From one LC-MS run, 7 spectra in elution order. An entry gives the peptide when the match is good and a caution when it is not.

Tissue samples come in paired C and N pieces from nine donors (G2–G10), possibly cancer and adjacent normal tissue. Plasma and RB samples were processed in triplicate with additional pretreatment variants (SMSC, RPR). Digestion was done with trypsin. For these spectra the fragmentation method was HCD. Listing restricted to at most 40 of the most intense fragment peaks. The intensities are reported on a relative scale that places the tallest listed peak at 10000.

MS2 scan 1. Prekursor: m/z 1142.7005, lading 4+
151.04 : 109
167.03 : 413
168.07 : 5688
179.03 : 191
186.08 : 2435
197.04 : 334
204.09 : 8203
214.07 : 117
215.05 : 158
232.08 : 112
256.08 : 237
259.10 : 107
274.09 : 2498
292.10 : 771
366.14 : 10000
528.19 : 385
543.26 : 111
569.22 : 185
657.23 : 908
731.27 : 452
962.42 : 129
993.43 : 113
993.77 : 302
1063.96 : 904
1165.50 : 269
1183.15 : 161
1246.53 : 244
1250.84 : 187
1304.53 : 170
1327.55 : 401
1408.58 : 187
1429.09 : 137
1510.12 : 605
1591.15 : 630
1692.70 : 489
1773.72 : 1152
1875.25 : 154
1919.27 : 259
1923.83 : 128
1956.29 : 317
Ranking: no peptide assigned

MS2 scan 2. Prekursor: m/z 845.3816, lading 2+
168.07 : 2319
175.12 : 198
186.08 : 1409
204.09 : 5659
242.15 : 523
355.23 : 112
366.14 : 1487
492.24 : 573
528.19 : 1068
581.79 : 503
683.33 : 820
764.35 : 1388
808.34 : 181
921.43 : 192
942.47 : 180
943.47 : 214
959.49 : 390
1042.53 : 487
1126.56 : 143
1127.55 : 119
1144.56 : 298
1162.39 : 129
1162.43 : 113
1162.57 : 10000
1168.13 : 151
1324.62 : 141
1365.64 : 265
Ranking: {"LQLSNDN[+730.2644]R": "highly likely"}
Chemical formula: C66H112N16O35; Share of listed intensity explained: 90%; Stretches of unproven order: L1-Q2, S4-N7
Peak labels:
168.07 : 2319 = oxonium HexNAc-2H2O
175.12 : 198 = y1
186.08 : 1409 = oxonium HexNAc-H2O
204.09 : 5659 = oxonium HexNAc
242.15 : 523 = b2
355.23 : 112 = b3
366.14 : 1487 = oxonium HexHexNAc
492.24 : 573 = n/a
528.19 : 1068 = oxonium Hex2HexNAc
581.79 : 503 = Y1^2
683.33 : 820 = Y2^2
764.35 : 1388 = Y3^2
808.34 : 181 = n/a
921.43 : 192 = n/a
942.47 : 180 = n/a
943.47 : 214 = n/a
959.49 : 390 = Y0
1042.53 : 487 = n/a
1126.56 : 143 = n/a
1127.55 : 119 = n/a
1144.56 : 298 = n/a
1162.39 : 129 = n/a
1162.43 : 113 = n/a
1162.57 : 10000 = Y1
1168.13 : 151 = n/a
1324.62 : 141 = n/a
1365.64 : 265 = Y2

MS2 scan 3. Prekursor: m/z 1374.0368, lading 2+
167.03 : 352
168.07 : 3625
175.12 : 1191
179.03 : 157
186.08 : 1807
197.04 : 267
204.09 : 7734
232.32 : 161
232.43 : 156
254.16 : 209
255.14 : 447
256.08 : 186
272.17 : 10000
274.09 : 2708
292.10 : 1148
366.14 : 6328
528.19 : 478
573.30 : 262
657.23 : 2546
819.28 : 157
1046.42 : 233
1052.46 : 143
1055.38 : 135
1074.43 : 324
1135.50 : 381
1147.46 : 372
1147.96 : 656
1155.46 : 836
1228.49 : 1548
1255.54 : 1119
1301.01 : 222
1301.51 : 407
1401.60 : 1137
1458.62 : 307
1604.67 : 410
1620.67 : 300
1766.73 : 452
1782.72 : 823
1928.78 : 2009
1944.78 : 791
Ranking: {"SYN[+1694.6027]DSVDPR": "highly likely"}
Chemical formula: C108H171N17O65; Share of listed intensity explained: 83%; Stretches of unproven order: S1-D4, S5-D7
Peak labels:
167.03 : 352 = n/a
168.07 : 3625 = oxonium HexNAc-2H2O
175.12 : 1191 = y1
179.03 : 157 = n/a
186.08 : 1807 = oxonium HexNAc-H2O
197.04 : 267 = n/a
204.09 : 7734 = oxonium HexNAc
232.32 : 161 = n/a
232.43 : 156 = n/a
254.16 : 209 = y2-H2O
255.14 : 447 = y2-NH3
256.08 : 186 = n/a
272.17 : 10000 = y2
274.09 : 2708 = oxonium NeuAc-H2O
292.10 : 1148 = oxonium NeuAc
366.14 : 6328 = oxonium HexHexNAc
528.19 : 478 = oxonium Hex2HexNAc
573.30 : 262 = y5
657.23 : 2546 = oxonium HexHexNAcNeuAc
819.28 : 157 = n/a
1046.42 : 233 = n/a
1052.46 : 143 = Y0
1055.38 : 135 = n/a
1074.43 : 324 = n/a
1135.50 : 381 = n/a
1147.46 : 372 = n/a
1147.96 : 656 = n/a
1155.46 : 836 = n/a
1228.49 : 1548 = n/a
1255.54 : 1119 = Y1
1301.01 : 222 = n/a
1301.51 : 407 = n/a
1401.60 : 1137 = Y1+Fuc
1458.62 : 307 = Y2
1604.67 : 410 = Y2+Fuc
1620.67 : 300 = Y3
1766.73 : 452 = n/a
1782.72 : 823 = Y4
1928.78 : 2009 = n/a
1944.78 : 791 = Y5

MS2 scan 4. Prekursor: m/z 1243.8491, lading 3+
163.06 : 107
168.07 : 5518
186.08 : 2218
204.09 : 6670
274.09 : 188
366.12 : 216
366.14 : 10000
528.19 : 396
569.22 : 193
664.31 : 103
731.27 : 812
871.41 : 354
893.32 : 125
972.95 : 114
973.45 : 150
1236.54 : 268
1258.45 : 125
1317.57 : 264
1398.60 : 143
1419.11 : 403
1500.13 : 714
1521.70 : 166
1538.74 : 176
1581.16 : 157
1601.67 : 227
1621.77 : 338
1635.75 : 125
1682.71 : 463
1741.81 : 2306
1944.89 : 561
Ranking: not identified

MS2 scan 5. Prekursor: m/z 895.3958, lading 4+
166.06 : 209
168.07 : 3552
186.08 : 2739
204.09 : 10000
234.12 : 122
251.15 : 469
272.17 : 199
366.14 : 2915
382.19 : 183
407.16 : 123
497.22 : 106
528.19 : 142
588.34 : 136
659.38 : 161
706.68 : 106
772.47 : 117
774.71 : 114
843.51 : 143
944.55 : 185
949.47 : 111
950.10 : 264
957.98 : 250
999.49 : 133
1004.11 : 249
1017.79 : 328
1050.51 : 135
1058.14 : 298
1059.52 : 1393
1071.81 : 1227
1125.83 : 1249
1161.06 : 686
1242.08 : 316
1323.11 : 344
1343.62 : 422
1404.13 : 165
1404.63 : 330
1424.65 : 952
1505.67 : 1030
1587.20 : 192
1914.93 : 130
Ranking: {"IHMDC[+57.0215]SN[+1663.6082]LTALATSKPR": "highly likely"}
Chemical formula: C143H240N30O71S2; Share of listed intensity explained: 78%; Stretches of unproven order: I1-H2, C5-L8, T13-K15, P16-R17
Peak labels:
166.06 : 209 = n/a
168.07 : 3552 = oxonium HexNAc-2H2O
186.08 : 2739 = oxonium HexNAc-H2O
204.09 : 10000 = oxonium HexNAc
234.12 : 122 = n/a
251.15 : 469 = b2
272.17 : 199 = y2
366.14 : 2915 = oxonium HexHexNAc
382.19 : 183 = b3
407.16 : 123 = n/a
497.22 : 106 = b4
528.19 : 142 = oxonium Hex2HexNAc
588.34 : 136 = y5
659.38 : 161 = y6
706.68 : 106 = Y1^3
772.47 : 117 = y7
774.71 : 114 = n/a
843.51 : 143 = y8
944.55 : 185 = y9
949.47 : 111 = n/a
950.10 : 264 = n/a
957.98 : 250 = Y0^2
999.49 : 133 = n/a
1004.11 : 249 = n/a
1017.79 : 328 = n/a
1050.51 : 135 = n/a
1058.14 : 298 = n/a
1059.52 : 1393 = Y1^2
1071.81 : 1227 = n/a
1125.83 : 1249 = n/a
1161.06 : 686 = Y2^2
1242.08 : 316 = Y3^2
1323.11 : 344 = Y4^2
1343.62 : 422 = n/a
1404.13 : 165 = Y5^2
1404.63 : 330 = Y5^2 13C
1424.65 : 952 = n/a
1505.67 : 1030 = n/a
1587.20 : 192 = n/a
1914.93 : 130 = Y0

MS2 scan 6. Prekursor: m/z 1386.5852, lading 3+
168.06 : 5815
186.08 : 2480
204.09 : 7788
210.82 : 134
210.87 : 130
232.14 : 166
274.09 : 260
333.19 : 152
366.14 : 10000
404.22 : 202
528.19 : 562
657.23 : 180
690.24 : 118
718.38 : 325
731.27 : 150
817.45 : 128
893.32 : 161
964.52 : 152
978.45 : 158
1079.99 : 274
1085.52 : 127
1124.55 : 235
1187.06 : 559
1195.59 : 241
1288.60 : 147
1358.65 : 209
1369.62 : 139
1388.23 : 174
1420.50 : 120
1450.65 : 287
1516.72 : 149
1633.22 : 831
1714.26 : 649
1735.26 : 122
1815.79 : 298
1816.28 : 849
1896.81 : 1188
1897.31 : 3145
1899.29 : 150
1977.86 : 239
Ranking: {"ITPNNNGTYAC[+57.0215]FVSNLATGR carrying about 1988 Da of N-glycan of unsettled composition": "highly likely"}
Peak labels:
168.06 : 5815 = oxonium HexNAc-2H2O
186.08 : 2480 = oxonium HexNAc-H2O
204.09 : 7788 = oxonium HexNAc
210.82 : 134 = n/a
210.87 : 130 = n/a
232.14 : 166 = y2
274.09 : 260 = n/a
333.19 : 152 = y3
366.14 : 10000 = oxonium HexHexNAc
404.22 : 202 = y4
528.19 : 562 = oxonium Hex2HexNAc
657.23 : 180 = n/a
690.24 : 118 = n/a
718.38 : 325 = y7
731.27 : 150 = n/a
817.45 : 128 = y8
893.32 : 161 = n/a
964.52 : 152 = y9
978.45 : 158 = y18^2
1079.99 : 274 = n/a
1085.52 : 127 = Y0^2
1124.55 : 235 = y10
1187.06 : 559 = Y1^2
1195.59 : 241 = y11
1288.60 : 147 = Y2^2
1358.65 : 209 = y12
1369.62 : 139 = Y3^2
1388.23 : 174 = n/a
1420.50 : 120 = n/a
1450.65 : 287 = Y4^2
1516.72 : 149 = y14
1633.22 : 831 = n/a
1714.26 : 649 = n/a
1735.26 : 122 = n/a
1815.79 : 298 = n/a
1816.28 : 849 = n/a
1896.81 : 1188 = n/a
1897.31 : 3145 = n/a
1899.29 : 150 = n/a
1977.86 : 239 = n/a

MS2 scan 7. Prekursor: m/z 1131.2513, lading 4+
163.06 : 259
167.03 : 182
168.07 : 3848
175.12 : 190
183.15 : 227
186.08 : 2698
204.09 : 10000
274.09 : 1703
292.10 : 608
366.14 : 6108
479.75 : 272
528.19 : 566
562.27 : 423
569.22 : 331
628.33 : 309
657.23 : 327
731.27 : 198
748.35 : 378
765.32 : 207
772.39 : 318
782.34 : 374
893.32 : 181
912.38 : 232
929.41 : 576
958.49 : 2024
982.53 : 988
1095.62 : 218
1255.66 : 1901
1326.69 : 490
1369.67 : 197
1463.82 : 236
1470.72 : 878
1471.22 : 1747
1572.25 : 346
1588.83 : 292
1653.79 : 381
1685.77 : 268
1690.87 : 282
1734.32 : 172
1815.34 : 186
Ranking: {"NPNNDQVFPNGTLAPSIPIWGGSWR with an N-glycan of about 1785 Da, composition not settled": "highly likely"}
Peak labels:
163.06 : 259 = n/a
167.03 : 182 = n/a
168.07 : 3848 = oxonium HexNAc-2H2O
175.12 : 190 = y1
183.15 : 227 = n/a
186.08 : 2698 = oxonium HexNAc-H2O
204.09 : 10000 = oxonium HexNAc
274.09 : 1703 = n/a
292.10 : 608 = n/a
366.14 : 6108 = oxonium HexHexNAc
479.75 : 272 = y8^2
528.19 : 566 = oxonium Hex2HexNAc
562.27 : 423 = y5
569.22 : 331 = n/a
628.33 : 309 = y11^2
657.23 : 327 = n/a
731.27 : 198 = n/a
748.35 : 378 = y6
765.32 : 207 = b7-NH3
772.39 : 318 = n/a
782.34 : 374 = b7
893.32 : 181 = n/a
912.38 : 232 = b8-NH3
929.41 : 576 = b8
958.49 : 2024 = y8
982.53 : 988 = n/a
1095.62 : 218 = n/a
1255.66 : 1901 = y11
1326.69 : 490 = y12
1369.67 : 197 = n/a
1463.82 : 236 = n/a
1470.72 : 878 = Y1^2
1471.22 : 1747 = Y1^2 13C
1572.25 : 346 = Y2^2
1588.83 : 292 = n/a
1653.79 : 381 = n/a
1685.77 : 268 = n/a
1690.87 : 282 = n/a
1734.32 : 172 = Y4^2
1815.34 : 186 = Y5^2